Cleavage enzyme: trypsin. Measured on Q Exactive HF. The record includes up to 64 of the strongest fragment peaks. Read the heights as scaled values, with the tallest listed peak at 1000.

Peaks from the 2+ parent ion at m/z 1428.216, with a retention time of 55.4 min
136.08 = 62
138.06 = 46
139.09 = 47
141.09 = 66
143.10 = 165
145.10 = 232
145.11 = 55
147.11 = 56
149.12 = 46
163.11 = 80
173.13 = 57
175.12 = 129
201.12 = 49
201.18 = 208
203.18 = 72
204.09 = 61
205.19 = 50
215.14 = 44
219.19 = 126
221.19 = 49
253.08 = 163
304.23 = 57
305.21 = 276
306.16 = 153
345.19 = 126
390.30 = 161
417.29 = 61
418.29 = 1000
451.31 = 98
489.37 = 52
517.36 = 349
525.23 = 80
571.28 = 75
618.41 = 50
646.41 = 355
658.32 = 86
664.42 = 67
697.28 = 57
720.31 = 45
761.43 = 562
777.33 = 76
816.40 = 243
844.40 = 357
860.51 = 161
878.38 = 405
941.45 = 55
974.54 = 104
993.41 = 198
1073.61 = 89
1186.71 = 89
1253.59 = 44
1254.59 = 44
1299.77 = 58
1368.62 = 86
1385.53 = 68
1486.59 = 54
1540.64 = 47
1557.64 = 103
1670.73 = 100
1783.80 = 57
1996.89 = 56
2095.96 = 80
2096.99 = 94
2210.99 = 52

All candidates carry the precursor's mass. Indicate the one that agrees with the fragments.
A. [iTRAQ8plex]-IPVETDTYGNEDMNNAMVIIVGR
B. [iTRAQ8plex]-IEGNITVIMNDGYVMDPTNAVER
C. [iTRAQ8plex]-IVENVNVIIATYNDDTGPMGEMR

C, which is [iTRAQ8plex]-IVENVNVIIATYNDDTGPMGEMR.

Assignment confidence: 99%
Identified fragments: imm. Y (136.08) | y1 (175.12) | whole tag (305.21) | y2 (306.16) | a1 (390.30) | b1 (418.29) | a2 (489.37) | b2 (517.36) | a3 (618.41) | b3 (646.41) | y6 (720.31) | y7 (777.33) | y8 (878.38) | y9 (993.41) | y12 (1385.53) | y13 (1486.59) | y14 (1557.64) | y15 (1670.73) | y16 (1783.80) | y18 (1996.89) | y19 (2095.96)